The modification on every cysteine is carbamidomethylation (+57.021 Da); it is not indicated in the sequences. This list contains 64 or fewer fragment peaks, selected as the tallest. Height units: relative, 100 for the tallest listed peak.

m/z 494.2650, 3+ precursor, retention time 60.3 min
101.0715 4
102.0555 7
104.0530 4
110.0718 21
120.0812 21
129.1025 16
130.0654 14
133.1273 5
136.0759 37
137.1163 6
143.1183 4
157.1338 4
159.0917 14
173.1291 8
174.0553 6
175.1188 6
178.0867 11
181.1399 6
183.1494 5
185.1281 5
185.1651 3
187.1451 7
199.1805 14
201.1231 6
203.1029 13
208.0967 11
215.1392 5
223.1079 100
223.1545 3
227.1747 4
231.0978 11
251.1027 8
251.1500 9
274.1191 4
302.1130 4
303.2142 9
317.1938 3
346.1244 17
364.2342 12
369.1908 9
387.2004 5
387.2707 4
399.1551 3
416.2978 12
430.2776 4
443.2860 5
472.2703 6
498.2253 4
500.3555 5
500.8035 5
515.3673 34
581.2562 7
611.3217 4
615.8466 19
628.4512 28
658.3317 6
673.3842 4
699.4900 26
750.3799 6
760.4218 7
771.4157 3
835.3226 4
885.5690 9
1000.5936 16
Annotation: y2 = 303.2142 | y3 = 416.2978 | y4 = 515.3673 | y5 = 628.4512 | y6 = 699.4900 | y7 = 885.5690 | y7++ = 443.2860 | y8 = 1000.5936 | y8++ = 500.8035 | y10++ = 615.8466 | b2 = 251.1027 | y1-H2O = 129.1025 | b7-H2O = 835.3226 | a2 = 223.1079 | internal-AI-CO = 157.1338 | internal-AI = 185.1281 | internal-TE-CO = 203.1029 | internal-TE = 231.0978 | internal-DW-CO = 274.1191 | internal-DW = 302.1130 | internal-TED = 346.1244 | immonium E = 102.0555 | immonium Y = 136.0759 | immonium W = 159.0917
ID: SYTEDWAIVIRK [0.99]
Molecular formula: C68H105N17O20
Explained intensity: 60%
Precursor neutral mass: 1479.773 Da

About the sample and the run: Sample: Homo sapiens. Experimental condition: extract: whole proteome; method: triplex SILAC (light/medium/heavy), basic reversed-phase fractionation, Q Exactive; silac mix: light DMSO, medium lenalidomide 1 uM, heavy lenalidomide 10 uM; fraction: 09. Peptides were produced with trypsin as the protease. The spectra were recorded with HCD fragmentation.